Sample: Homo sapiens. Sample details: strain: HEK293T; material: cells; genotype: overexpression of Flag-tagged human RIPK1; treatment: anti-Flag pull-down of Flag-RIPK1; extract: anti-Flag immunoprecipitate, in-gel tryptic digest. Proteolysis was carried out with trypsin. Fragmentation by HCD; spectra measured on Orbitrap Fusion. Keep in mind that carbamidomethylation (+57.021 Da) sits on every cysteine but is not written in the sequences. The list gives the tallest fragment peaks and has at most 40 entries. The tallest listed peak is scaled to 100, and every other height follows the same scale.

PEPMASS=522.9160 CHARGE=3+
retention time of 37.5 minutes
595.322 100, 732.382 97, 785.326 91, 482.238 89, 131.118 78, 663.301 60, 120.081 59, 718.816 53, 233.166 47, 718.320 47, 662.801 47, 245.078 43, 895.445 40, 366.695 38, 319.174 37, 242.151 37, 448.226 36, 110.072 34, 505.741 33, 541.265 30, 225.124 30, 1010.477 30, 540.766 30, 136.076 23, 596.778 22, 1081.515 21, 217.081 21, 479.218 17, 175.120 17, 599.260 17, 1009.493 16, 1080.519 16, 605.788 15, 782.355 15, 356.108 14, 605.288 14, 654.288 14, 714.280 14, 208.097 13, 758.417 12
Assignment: LQDEAN(deam)YHLYGSR - highly likely; alternatively LQDEANYHLYGSR at M+1 - less likely
The 1 Da shift has two readings: isotope or deamidation.
Calculated mass: 1565.7110 Da | Mass error: +9.6 ppm | Protein: Receptor-interacting serine/threonine-protein kinase 1 (RIPK1, Q13546) | Position in protein: 378-390 | Observed mass: 1565.726 Da | Order not fixed by the main ion series: L1-Q2, G11-S12
Fragment ions for the first candidate: y1 at 175.120, y3 at 319.174, y4 at 482.238, y5 at 595.322, y6 at 732.382, y6++ at 366.695, y7 at 895.445, y7++ at 448.226, y8 at 1010.477, y8++ at 505.741, y9 at 1081.515, y9++ at 541.265, y10++ at 605.788, y11++ at 663.301, b2 at 242.151, y10-H2O++ at 596.778, y11-H2O++ at 654.288, y12-H2O++ at 718.320, y12-NH3++ at 718.816, b2-NH3 at 225.124, int DE-CO at 217.081, int DE at 245.078, imm(H) at 110.072, imm(Y) at 136.076